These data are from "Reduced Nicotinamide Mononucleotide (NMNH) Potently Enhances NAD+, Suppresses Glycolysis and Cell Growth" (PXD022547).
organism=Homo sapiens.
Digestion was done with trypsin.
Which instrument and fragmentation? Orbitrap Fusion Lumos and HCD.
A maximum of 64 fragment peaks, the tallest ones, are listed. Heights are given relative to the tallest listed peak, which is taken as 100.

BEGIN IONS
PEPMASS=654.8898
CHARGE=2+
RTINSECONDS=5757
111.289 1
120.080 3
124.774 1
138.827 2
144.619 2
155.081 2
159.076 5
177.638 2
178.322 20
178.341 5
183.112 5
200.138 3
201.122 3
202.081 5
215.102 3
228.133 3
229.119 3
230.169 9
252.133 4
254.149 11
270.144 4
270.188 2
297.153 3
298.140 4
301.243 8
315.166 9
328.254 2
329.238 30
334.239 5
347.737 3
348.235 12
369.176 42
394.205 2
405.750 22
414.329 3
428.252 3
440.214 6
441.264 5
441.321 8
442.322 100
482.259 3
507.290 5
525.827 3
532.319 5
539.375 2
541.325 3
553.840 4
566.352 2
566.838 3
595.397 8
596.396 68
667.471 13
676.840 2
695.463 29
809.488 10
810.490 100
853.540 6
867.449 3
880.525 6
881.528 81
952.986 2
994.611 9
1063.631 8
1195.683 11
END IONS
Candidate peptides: no reliable match
Precursor neutral mass: 1307.765 Da